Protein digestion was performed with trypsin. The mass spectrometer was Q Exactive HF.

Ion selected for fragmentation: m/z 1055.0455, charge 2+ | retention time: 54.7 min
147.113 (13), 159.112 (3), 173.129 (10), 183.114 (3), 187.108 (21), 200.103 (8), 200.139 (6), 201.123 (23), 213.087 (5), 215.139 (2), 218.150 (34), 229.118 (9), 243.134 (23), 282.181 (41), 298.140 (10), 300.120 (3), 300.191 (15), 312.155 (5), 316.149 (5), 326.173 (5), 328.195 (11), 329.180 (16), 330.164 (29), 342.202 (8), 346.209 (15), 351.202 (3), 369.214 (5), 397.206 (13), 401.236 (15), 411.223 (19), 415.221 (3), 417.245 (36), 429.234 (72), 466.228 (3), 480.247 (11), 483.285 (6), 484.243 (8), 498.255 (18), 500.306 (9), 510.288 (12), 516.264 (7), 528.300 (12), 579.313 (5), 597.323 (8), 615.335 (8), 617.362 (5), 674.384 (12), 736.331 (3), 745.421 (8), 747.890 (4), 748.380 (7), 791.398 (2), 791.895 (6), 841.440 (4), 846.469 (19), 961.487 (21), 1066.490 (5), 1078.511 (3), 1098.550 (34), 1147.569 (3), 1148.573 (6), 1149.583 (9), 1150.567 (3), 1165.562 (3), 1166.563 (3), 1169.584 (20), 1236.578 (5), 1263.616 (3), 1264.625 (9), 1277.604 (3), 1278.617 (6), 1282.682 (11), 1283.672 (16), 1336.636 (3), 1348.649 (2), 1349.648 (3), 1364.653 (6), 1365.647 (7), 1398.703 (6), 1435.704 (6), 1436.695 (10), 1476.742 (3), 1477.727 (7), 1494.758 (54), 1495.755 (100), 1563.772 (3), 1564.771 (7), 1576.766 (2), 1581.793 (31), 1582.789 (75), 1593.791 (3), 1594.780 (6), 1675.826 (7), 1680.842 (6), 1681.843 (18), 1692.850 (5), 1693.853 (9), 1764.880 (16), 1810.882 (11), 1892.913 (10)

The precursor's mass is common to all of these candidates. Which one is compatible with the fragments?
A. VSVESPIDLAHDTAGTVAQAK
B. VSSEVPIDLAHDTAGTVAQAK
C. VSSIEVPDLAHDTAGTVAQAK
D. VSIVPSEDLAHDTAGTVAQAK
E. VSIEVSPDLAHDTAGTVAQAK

Candidate E: VSIEVSPDLAHDTAGTVAQAK.

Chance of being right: 99%
Fragment annotation: 147.113 [y1], 218.150 [y2], 346.209 [y3], 417.245 [y4], 617.362 [y6], 674.384 [y7], 745.421 [y8], 846.469 [y9], 961.487 [y10], 1098.550 [y11], 1169.584 [y12], 1282.682 [y13], 1494.758 [y15], 747.890 [y15^2+], 1581.793 [y16], 791.398 [y16^2+], 1680.842 [y17], 187.108 [b2], 300.191 [b3], 429.234 [b4], 528.300 [b5], 615.335 [b6], 1263.616 [b12], 1364.653 [b13], 1435.704 [b14], 1593.791 [b16], 1692.850 [b17], 200.139 [y2-H2O], 201.123 [y2-NH3], 328.195 [y3-H2O], 329.180 [y3-NH3], 1476.742 [y15-H2O], 1477.727 [y15-NH3], 1563.772 [y16-H2O], 1564.771 [y16-NH3], 282.181 [b3-H2O], 411.223 [b4-H2O], 510.288 [b5-H2O], 597.323 [b6-H2O], 159.112 [a2], 401.236 [a4], 500.306 [a5], 200.103 [AQ internal], 213.087 [PD internal], 215.139 [IE-CO internal], 229.118 [EV internal], 243.134 [IE internal], 298.140 [EVS-H2O internal], 300.120 [SPD internal], 312.155 [SIE-H2O internal], 316.149 [EVS internal], 326.173 [PDL internal], 330.164 [SIE internal], 342.202 [IEV internal], 397.206 [PDLA internal], 1365.647 [b13 isotope], 1693.853 [b17 isotope]